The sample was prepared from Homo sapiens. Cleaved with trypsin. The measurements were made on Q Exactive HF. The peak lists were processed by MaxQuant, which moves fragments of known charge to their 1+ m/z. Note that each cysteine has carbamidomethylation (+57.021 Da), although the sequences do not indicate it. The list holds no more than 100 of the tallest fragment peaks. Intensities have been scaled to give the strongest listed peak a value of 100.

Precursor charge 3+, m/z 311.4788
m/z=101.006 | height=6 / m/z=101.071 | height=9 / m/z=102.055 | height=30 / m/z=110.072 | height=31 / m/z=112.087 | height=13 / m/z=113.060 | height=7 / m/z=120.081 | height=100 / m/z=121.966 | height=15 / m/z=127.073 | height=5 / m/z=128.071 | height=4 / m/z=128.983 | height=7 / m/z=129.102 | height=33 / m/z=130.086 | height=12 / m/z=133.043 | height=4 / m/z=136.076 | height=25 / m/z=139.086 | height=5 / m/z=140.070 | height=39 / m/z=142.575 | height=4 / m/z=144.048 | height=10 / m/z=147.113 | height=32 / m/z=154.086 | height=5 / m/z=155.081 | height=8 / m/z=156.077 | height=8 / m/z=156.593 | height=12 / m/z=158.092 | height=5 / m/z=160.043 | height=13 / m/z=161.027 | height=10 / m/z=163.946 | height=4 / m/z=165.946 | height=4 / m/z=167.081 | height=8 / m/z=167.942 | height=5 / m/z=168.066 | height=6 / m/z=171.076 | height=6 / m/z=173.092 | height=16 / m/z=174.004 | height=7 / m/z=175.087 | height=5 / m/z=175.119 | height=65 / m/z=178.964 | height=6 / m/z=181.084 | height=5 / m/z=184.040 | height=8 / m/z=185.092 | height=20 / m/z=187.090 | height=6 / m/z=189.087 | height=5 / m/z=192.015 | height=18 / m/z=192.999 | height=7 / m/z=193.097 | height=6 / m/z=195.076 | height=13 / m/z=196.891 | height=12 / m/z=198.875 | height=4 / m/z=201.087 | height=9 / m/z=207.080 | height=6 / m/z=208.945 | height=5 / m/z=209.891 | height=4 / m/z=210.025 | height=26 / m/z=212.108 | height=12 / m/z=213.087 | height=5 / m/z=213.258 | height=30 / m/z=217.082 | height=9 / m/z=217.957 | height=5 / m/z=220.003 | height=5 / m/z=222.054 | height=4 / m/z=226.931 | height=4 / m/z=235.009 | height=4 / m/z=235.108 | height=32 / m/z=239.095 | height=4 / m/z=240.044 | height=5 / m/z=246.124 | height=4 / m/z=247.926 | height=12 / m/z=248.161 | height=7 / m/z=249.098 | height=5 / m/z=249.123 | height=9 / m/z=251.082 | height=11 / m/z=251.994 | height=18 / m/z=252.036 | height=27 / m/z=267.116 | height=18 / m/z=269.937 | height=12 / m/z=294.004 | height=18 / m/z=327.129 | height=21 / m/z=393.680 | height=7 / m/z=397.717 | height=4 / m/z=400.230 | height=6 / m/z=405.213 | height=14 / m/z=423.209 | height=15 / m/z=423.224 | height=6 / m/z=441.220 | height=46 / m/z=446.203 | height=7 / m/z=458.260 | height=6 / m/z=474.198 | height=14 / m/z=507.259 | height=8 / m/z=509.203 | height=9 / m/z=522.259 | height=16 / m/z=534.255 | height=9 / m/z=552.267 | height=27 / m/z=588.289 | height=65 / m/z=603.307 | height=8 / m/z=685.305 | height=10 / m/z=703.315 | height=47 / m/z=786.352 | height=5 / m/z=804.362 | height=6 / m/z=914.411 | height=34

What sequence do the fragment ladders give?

A precursor at m/z 311.4788 with charge 3+ means a neutral mass of 931.415 Da.

y fragments, read from the C-terminus, starting with one water and one proton (19.018):
y1 175.119: +156.101 = R
y3 441.220: +266.101 = a gap (could be E + H, in either order)
y4 588.289: +147.069 = F
y5 703.315: +115.026 = D
y6 804.362: +101.047 = T
From the last y ion up to MH+: 128.06 = Q

The steps fix QTDF[gap 266.101]R, where a mass stands for residues that they leave open.

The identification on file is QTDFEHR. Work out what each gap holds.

EH accounts for the 266.101 gap (calc. 266.102).
Whole peptide: calculated 931.415 Da, measured 931.415.

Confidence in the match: firm
Identified fragments: 101.071: a1, 102.055: E immonium, 110.072: H immonium, 112.087: R-NH3 immonium, 120.081: F immonium, 156.593: y2²⁺, 158.092: y1-NH3, 175.119: y1, 212.108: y3-H2O²⁺, 213.087: b2-NH3, 327.129: b3-H2O, 393.680: y6-H2O²⁺, 423.209: y3-H2O, 441.220: y3, 474.198: b4-H2O, 588.289: y4, 685.305: y5-H2O, 703.315: y5, 786.352: y6-H2O, 804.362: y6